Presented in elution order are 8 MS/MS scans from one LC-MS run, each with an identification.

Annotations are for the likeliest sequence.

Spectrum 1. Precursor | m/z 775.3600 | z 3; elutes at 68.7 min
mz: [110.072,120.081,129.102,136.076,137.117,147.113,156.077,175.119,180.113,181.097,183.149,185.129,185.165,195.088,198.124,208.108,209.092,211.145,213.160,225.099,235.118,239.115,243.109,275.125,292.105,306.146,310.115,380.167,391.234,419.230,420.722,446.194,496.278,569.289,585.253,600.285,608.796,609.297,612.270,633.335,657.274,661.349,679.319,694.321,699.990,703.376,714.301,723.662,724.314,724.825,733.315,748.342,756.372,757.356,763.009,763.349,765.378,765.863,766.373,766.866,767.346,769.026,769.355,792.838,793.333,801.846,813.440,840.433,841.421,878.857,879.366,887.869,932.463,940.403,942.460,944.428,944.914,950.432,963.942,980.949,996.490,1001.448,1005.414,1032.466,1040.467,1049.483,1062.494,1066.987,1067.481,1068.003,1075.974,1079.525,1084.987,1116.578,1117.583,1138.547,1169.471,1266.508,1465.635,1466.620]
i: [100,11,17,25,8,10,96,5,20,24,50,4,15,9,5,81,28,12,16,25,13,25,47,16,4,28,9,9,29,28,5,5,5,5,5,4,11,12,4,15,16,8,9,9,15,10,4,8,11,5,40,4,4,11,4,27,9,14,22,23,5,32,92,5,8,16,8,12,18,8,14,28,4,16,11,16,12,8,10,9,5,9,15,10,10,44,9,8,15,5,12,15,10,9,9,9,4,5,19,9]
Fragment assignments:
- y1 +H, 156.08
- y2 +S, 243.11
- y3 +H, 380.17
- y6 +GGY, 657.27
- y8²⁺ +PH, 446.19
- y14, 1465.64
- y14²⁺, 733.32
- y15²⁺ +H, 801.85
- y17²⁺ +GD, 887.87
- y20²⁺ +PLL, 1049.48
- y20³⁺, 699.99
- b15²⁺, 765.38
- y2-H2O, 225.10
- y14-H2O²⁺, 724.31
- y15-H2O²⁺, 792.84
- y17-H2O²⁺, 878.86
- y20-H2O²⁺, 1040.47
- b2-H2O, 208.11
- b2-NH3, 209.09
- b3-NH3, 306.15
- b4-NH3, 419.23
- b7-H2O, 703.38
- b8-H2O, 840.43
- b8-NH3, 841.42
- b8-H2O²⁺, 420.72
- b11-NH3, 1138.55
- b11-H2O²⁺, 569.29
- b15-H2O²⁺, 756.37
- b19-NH3²⁺, 963.94
- b20-NH3²⁺, 1032.47
- b21-NH3²⁺, 1075.97
- a2, 198.12
- precursor-H2O³⁺, 769.03
- precursor-NH3³⁺, 769.36
- int. PL-CO, 183.15
- int. HG, 195.09
- int. PL, 211.15
- int. HP, 235.12
- int. GDH, 310.12
- int. PLLGD, 496.28
- int. PLLGDH, 633.34
- immonium H, 110.07
- immonium Y, 136.08
- y15-H2O²⁺ iso1, 793.33
- y17-H2O²⁺ iso1, 879.37
ID: QPPLLGDHPAEYGGPHGGYHSH with an M+1 precursor 0.90
Intensity explained: 63%
Precursor neutral mass: 2323.058 Da (M+1 peak)

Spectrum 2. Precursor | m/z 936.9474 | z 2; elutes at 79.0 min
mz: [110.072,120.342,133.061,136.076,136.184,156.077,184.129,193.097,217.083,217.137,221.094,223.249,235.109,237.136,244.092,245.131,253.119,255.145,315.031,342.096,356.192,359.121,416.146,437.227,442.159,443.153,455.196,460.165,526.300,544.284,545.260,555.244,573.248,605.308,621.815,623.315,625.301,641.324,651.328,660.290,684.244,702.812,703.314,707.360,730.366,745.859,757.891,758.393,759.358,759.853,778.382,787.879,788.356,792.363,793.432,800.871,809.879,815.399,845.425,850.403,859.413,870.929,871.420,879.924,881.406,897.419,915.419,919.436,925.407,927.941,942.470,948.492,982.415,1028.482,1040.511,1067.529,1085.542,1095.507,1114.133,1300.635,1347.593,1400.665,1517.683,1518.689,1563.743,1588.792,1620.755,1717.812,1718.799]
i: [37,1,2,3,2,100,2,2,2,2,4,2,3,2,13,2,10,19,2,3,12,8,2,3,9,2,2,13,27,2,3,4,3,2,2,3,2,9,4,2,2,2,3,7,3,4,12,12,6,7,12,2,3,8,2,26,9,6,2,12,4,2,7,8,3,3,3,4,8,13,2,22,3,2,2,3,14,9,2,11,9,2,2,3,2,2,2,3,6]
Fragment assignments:
- y1 +H, 156.08
- y2 +V, 255.15
- y3 +T, 356.19
- y5 +GL, 526.30
- y6 +D, 641.32
- y7 +H, 778.38
- y9 +GI, 948.49
- y10 +H, 1085.54
- y12 +SQ, 1300.64
- y13²⁺ +L, 707.36
- y14²⁺ +T, 757.89
- y15²⁺ +D, 815.40
- b2 +DQ, 244.09
- b3 +D, 359.12
- b4 +T, 460.17
- b5 +L, 573.25
- b6 +S, 660.29
- b7 +Q, 788.36
- b8 +H, 925.41
- b9 +G, 982.42
- b10 +I, 1095.51
- b12 +HD, 1347.59
- b13²⁺ +G, 702.81
- b14 +L, 1517.68
- b14²⁺, 759.36
- b15²⁺ +T, 809.88
- b16 +V, 1717.81
- b16²⁺, 859.41
- y2-H2O, 237.14
- y6-H2O, 623.32
- y8-H2O²⁺, 437.23
- y10-H2O, 1067.53
- y16-NH3²⁺, 870.93
- b3-NH3, 342.10
- b4-H2O, 442.16
- b5-H2O, 555.24
- b15-H2O²⁺, 800.87
- b16-H2O²⁺, 850.40
- a5, 545.26
- precursor-H2O²⁺, 927.94
- int. DT, 217.08
- immonium H, 110.07
- b13²⁺ iso1, 703.31
- y14²⁺ iso1, 758.39
- b14²⁺ iso1, 759.85
- b14 iso1, 1518.69
ID: DQDTLSQHGIHDGLTVH 0.99
Mass error: +2.2 ppm
Intensity explained: 80%
Precursor neutral mass: 1871.880 Da

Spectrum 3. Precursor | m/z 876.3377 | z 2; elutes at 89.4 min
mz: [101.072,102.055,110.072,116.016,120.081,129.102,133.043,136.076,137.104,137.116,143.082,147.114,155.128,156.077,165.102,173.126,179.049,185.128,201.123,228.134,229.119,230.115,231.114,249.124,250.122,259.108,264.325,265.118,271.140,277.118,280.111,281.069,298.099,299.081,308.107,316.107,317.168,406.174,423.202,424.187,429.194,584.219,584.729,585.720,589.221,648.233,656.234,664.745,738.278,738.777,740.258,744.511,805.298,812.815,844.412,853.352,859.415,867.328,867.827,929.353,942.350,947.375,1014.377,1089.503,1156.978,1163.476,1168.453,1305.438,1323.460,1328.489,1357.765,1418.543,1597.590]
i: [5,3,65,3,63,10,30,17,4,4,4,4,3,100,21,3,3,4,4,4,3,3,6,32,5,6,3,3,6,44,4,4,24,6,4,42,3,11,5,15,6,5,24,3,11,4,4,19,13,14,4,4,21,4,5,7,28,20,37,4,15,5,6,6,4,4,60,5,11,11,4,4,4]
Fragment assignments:
- y1 +H, 156.08
- y2 +C(cam), 316.11
- y3 +I, 429.19
- y4 +C(cam), 589.22
- y6 +SE, 805.30
- y7 +H, 942.35
- y9 +PE, 1168.45
- y9²⁺, 584.73
- y10 +C(cam), 1328.49
- y10²⁺, 664.75
- y11²⁺ +F, 738.28
- b2 +EF, 277.12
- b3 +F, 424.19
- b4 +C(cam), 584.22
- b7 +PEH, 947.38
- y2-H2O, 298.10
- b2-H2O, 259.11
- b3-H2O, 406.17
- b7-H2O, 929.35
- b11-H2O, 1418.54
- a1, 102.06
- a2, 249.12
- precursor-H2O²⁺, 867.33
- precursor-NH3²⁺, 867.83
- int. FC(cam)-CO, 280.11
- int. FC(cam), 308.11
- immonium H, 110.07
- immonium F, 120.08
- immonium C(cam), 133.04
- y11²⁺ iso1, 738.78
ID: EFFC(cam)PEHSEC(cam)IC(cam)H 0.99
Mass error: +4.0 ppm
Intensity explained: 74%
Precursor neutral mass: 1750.661 Da

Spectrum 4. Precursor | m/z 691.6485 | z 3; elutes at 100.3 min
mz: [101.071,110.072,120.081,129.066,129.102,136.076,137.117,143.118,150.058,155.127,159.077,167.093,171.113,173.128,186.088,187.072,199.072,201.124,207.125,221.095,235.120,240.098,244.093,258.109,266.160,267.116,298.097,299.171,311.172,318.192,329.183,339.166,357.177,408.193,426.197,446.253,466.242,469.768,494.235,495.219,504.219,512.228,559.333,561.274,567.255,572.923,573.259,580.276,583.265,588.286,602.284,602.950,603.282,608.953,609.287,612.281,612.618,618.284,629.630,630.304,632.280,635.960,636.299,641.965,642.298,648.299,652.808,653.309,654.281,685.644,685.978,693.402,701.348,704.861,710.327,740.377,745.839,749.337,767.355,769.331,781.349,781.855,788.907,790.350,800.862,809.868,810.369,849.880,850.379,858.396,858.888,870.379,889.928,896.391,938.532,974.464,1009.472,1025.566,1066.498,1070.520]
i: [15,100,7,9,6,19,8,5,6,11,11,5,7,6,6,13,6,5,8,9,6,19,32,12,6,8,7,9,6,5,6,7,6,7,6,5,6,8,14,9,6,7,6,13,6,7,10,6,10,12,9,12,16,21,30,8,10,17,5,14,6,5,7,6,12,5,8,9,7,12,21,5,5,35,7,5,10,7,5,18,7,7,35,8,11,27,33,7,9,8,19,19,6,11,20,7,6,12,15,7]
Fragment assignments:
- y1 +M, 150.06
- y2 +A, 221.10
- y5 +GPH, 512.23
- y6 +A, 583.27
- y8 +GE, 769.33
- y9 +T, 870.38
- y10²⁺ +H, 504.22
- y15²⁺, 790.35
- y16²⁺ +H, 858.89
- y18³⁺ +GL, 629.63
- y19³⁺ +A, 653.31
- b2 +DA, 187.07
- b3 +G, 244.09
- b4 +L, 357.18
- b5 +H, 494.24
- b7 +C(cam)L, 767.36
- b8 +E, 896.39
- b9 +L, 1009.47
- b10 +G, 1066.50
- b11²⁺ +H, 602.28
- b12²⁺ +T, 652.81
- b14²⁺ +GE, 745.84
- b15²⁺ +A, 781.35
- b16²⁺ +G, 809.87
- b17²⁺ +P, 858.40
- y10-H2O²⁺, 495.22
- y12-H2O²⁺, 580.28
- y16-H2O²⁺, 849.88
- b4-H2O, 339.17
- b7-H2O, 749.34
- b16-H2O²⁺, 800.86
- a2, 159.08
- a4, 329.18
- a5, 466.24
- precursor-H2O³⁺, 685.64
- precursor-NH3³⁺, 685.98
- int. AG-CO, 101.07
- int. AG, 129.07
- int. GL-CO, 143.12
- int. GL, 171.11
- int. PH-CO, 207.13
- int. PH, 235.12
- int. GEA-H2O, 240.10
- int. GEA, 258.11
- int. HC(cam), 298.10
- immonium H, 110.07
- b15²⁺ iso1, 781.86
- b16²⁺ iso1, 810.37
- y16-H2O²⁺ iso1, 850.38
ID: DAGLHC(cam)LELGHTGEAGPHAM 0.99
Mass error: +1.6 ppm
Intensity explained: 55%
Precursor neutral mass: 2071.924 Da

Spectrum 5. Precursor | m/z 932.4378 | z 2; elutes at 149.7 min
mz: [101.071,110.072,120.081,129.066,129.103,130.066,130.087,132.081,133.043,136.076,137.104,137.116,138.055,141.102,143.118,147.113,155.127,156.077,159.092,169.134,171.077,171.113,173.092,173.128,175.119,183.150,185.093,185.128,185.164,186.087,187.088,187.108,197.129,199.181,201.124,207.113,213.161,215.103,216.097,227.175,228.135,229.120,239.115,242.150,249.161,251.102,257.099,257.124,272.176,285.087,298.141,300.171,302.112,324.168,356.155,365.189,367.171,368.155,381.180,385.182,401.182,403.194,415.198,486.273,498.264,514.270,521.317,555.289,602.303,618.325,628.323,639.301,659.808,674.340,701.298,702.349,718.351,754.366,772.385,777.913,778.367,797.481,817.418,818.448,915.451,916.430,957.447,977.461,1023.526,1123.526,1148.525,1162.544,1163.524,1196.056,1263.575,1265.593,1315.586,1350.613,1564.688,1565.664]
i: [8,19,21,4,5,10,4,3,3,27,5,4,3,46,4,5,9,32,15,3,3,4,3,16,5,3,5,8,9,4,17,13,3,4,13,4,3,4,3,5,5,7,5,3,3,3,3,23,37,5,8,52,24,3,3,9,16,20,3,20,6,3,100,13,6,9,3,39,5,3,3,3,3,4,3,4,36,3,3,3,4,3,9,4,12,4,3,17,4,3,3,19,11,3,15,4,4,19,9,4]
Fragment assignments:
- y1 +H, 156.08
- y2 +T, 257.12
- y3 +Q, 385.18
- y4 +I, 498.26
- y5 +G, 555.29
- y6 +Y, 718.35
- y7 +V, 817.42
- y8 +C(cam), 977.46
- y10 +GQ, 1162.54
- y11 +T, 1263.58
- y12 +S, 1350.61
- y14 +DV, 1564.69
- b2 +LW, 300.17
- b3 +D, 415.20
- b4 +V, 514.27
- b6 +ST, 702.35
- y2-H2O, 239.12
- y3-H2O, 367.17
- y3-NH3, 368.16
- a2, 272.18
- a4, 486.27
- int. GI-CO, 143.12
- int. GI, 171.11
- int. GQ, 186.09
- int. VS, 187.11
- int. DV, 215.10
- int. IQ, 242.15
- int. WD, 302.11
- int. WDV, 401.18
- immonium Q, 101.07
- immonium H, 110.07
- immonium C(cam), 133.04
- immonium Y, 136.08
- immonium W, 159.09
ID: LWDVSTGQC(cam)VYGIQTH 0.99
Mass error: -0.6 ppm
Intensity explained: 62%
Precursor neutral mass: 1862.861 Da

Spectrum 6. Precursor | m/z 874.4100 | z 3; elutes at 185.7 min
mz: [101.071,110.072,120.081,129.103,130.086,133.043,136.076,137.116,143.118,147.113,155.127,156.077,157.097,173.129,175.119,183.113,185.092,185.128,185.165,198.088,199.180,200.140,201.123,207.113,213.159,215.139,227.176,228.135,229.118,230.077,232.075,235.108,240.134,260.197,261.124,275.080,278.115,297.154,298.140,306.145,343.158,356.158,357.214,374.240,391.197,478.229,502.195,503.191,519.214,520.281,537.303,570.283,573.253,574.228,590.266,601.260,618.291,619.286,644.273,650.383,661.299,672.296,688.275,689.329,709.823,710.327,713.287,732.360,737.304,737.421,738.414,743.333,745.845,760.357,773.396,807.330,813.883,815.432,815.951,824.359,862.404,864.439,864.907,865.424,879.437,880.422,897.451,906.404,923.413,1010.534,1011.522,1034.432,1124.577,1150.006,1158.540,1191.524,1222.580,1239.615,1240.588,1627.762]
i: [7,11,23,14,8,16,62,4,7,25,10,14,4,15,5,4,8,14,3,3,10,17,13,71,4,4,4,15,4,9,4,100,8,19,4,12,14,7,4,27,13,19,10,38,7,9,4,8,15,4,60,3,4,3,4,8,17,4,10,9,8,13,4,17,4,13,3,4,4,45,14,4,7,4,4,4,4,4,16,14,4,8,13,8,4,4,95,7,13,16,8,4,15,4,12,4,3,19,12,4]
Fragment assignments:
- y1 +K, 147.11
- y2 +L, 260.20
- y3 +N, 374.24
- y4 +Y, 537.30
- y5 +I, 650.38
- y6 +S, 737.42
- y7 +C(cam), 897.45
- y8 +I, 1010.53
- y9 +N, 1124.58
- y10 +D, 1239.62
- y14²⁺, 813.88
- b2 +AY, 235.11
- b3 +A, 306.15
- b7, 661.30
- b8 +Y, 824.36
- y1-H2O, 129.10
- y1-NH3, 130.09
- y3-NH3, 357.21
- y4-NH3, 520.28
- y7-H2O, 879.44
- y7-NH3, 880.42
- y10-NH3, 1222.58
- b7-NH3, 644.27
- b8-NH3, 807.33
- b9-NH3, 906.40
- a2, 207.11
- int. PS-CO, 157.10
- int. SI-CO, 173.13
- int. SI-H2O, 183.11
- int. PS, 185.09
- int. NI-CO, 200.14
- int. SI, 201.12
- int. NI, 228.14
- int. LD, 229.12
- int. DN, 230.08
- int. AC(cam), 232.08
- int. C(cam)GG, 275.08
- int. NY, 278.12
- int. PSGN, 356.16
- int. IYN, 391.20
- int. SIYN, 478.23
- int. DNIC(cam), 503.19
- int. PSGNYV, 618.29
- immonium C(cam), 133.04
- immonium Y, 136.08
ID: AYAPSGNYVAC(cam)GGLDNIC(cam)SIYNLK with an M+1 precursor 0.85
Intensity explained: 68%
Precursor neutral mass: 2620.208 Da (M+1 peak)

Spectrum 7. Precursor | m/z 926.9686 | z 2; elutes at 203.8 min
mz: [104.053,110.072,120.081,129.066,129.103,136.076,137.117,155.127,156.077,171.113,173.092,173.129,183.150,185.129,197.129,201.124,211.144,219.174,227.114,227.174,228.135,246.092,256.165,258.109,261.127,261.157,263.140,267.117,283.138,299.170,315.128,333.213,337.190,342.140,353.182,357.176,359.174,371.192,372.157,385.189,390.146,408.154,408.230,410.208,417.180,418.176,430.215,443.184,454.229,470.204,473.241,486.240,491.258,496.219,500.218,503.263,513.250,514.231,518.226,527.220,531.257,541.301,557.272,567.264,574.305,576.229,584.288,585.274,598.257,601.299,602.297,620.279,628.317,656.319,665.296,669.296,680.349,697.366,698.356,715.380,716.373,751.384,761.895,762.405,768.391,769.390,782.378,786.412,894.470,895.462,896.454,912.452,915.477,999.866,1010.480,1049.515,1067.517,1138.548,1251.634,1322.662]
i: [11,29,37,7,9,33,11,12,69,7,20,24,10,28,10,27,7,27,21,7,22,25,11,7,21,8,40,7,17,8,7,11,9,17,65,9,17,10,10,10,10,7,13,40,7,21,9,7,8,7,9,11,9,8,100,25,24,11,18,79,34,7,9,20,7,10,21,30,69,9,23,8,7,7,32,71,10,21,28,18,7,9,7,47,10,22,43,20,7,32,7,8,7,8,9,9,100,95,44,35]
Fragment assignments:
- y1 +H, 156.08
- y2 +A, 227.11
- y3 +D, 342.14
- y4 +Q, 470.20
- y5 +G, 527.22
- y6 +A, 598.26
- y7 +A, 669.30
- y8 +L, 782.38
- y9 +I, 895.46
- y10 +D, 1010.48
- y11 +G, 1067.52
- y12 +A, 1138.55
- y13 +L, 1251.63
- y14 +A, 1322.66
- b2 +AT, 173.09
- b4 +MN, 418.18
- b5 +L, 531.26
- b6 +A, 602.30
- b7 +L, 715.38
- b8 +A, 786.41
- b5-H2O, 513.25
- b5-NH3, 514.23
- b6-H2O, 584.29
- b6-NH3, 585.27
- b7-H2O, 697.37
- b7-NH3, 698.36
- b8-NH3, 769.39
- a5, 503.26
- a6, 574.31
- int. AG, 129.07
- int. LA, 185.13
- int. IL, 227.17
- int. NL, 228.14
- int. MN, 246.09
- int. ALA, 256.17
- int. NLA, 299.17
- int. QDA, 315.13
- int. LAGD, 357.18
- int. MNL, 359.17
- int. MNLA, 430.22
- immonium M, 104.05
- immonium H, 110.07
ID: ATMNLALAGDILAAGQDAH 0.99
Mass error: +4.2 ppm
Intensity explained: 57%
Precursor neutral mass: 1851.923 Da

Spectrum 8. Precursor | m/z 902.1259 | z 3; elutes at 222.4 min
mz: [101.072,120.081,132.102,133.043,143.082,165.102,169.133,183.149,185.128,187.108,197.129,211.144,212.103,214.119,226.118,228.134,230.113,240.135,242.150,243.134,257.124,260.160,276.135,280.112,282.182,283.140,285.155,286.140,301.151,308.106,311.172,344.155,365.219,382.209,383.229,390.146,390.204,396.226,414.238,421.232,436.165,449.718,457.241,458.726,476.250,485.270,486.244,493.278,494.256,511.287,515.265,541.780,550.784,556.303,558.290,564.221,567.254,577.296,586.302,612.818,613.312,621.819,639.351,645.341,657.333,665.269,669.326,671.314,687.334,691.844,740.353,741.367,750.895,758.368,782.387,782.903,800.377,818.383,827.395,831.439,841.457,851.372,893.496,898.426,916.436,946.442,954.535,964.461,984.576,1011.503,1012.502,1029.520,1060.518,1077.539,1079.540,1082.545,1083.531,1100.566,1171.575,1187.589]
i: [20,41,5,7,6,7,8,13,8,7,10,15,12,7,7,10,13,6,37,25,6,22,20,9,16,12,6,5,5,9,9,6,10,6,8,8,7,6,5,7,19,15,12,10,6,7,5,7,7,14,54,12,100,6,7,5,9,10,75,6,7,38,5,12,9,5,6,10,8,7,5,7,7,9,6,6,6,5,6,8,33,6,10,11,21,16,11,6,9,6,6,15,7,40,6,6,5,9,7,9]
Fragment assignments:
- y1 +L, 132.10
- y2 +Q, 260.16
- y4 +C(cam)F, 567.25
- y9, 1077.54
- b4, 457.24
- b5 +T, 558.29
- b6 +E, 687.33
- b7 +A, 758.37
- b9 +SA, 916.44
- b10 +L, 1029.52
- b11 +A, 1100.57
- y2-H2O, 242.15
- y2-NH3, 243.13
- y3-NH3, 390.20
- y9-NH3, 1060.52
- y10-H2O, 1187.59
- b3-H2O, 311.17
- b6-H2O, 669.33
- b7-H2O, 740.35
- b8-H2O, 827.40
- b9-H2O, 898.43
- b10-H2O, 1011.50
- b10-NH3, 1012.50
- b11-H2O, 1082.55
- b11-NH3, 1083.53
- int. ASA-H2O, 212.10
- int. AAA, 214.12
- int. ASA, 230.11
- int. PLA, 282.18
- int. ATQ-H2O, 283.14
- int. AAAA, 285.16
- int. ATQ, 301.15
- int. SQQ, 344.16
- int. PLAT, 383.23
- int. TQC(cam), 390.15
- int. LATQ, 414.24
- int. QC(cam)F, 436.17
- int. PLATQ, 511.29
- int. QC(cam)FQ, 564.22
- int. PLATQC(cam), 671.31
- immonium Q, 101.07
- immonium F, 120.08
- immonium C(cam), 133.04
ID: LSQQTEASALAAAASVQPLATQC(cam)FQL 0.90
Mass error: +0.8 ppm
Intensity explained: 41%
Precursor neutral mass: 2703.356 Da

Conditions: The material is from Homo sapiens. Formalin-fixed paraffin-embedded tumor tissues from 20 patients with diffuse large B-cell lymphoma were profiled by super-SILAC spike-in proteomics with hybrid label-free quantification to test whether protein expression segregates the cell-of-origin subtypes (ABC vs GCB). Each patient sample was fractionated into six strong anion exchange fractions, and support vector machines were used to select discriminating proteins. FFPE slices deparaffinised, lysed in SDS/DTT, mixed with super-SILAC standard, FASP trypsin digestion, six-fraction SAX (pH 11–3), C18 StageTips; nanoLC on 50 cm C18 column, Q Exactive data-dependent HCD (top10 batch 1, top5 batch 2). Acquired with HCD fragmentation.